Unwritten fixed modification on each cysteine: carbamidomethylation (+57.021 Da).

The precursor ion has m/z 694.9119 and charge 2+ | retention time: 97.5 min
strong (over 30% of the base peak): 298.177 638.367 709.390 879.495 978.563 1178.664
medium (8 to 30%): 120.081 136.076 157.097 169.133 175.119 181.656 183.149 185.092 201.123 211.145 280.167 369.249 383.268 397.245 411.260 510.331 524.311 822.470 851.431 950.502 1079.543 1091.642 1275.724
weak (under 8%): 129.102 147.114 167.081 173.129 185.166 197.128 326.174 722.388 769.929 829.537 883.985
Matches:
#1 IPSLVGIGQYTLK - 99%
Elemental formula: C65H109N15O18
Monoisotopic mass: 1387.8075 Da
Intensity explained: 80%
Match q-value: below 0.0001
Protein: Mce-family protein Mce1F (mce1F, L0T2W6)
Protein positions: 31-43
Species: Mycobacterium tuberculosis
Stretches of unproven order: G8-Q9, Y10-L12
Fragment annotation: 129.102 y_1-H2O, 136.076 imm Y, 147.114 y_1, 157.097 VG internal, 167.081 PS-H2O internal, 173.129 SL-CO internal, 183.149 a_2, 185.092 PS internal, 201.123 SL internal, 211.145 b_2, 280.167 b_3-H2O, 298.177 b_3, 383.268 a_4, 397.245 PSLV internal, 411.260 b_4, 510.331 b_5, 524.311 y_4, 638.367 y_12 2+, 709.390 y_6, 822.470 y_7, 879.495 y_8, 978.563 y_9, 1091.642 y_10, 1178.664 y_11, 1275.724 y_12
Looks chimeric with: LPVEVELASEFR/2 at m/z 694.87, with 175.119 y_1, 722.388 y_6, 851.431 y_7, 950.502 y_8, 1079.543 y_9

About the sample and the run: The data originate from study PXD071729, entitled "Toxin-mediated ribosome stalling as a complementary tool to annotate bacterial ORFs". Sample from Mycobacterium tuberculosis H37Rv. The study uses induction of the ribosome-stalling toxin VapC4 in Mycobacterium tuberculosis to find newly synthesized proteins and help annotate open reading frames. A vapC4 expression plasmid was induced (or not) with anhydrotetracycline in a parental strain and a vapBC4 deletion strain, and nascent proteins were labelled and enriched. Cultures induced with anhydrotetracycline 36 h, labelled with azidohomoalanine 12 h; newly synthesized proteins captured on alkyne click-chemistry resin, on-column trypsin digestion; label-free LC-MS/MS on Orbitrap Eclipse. Proteolysis: trypsin. The experiment used Orbitrap Eclipse as its mass spectrometer.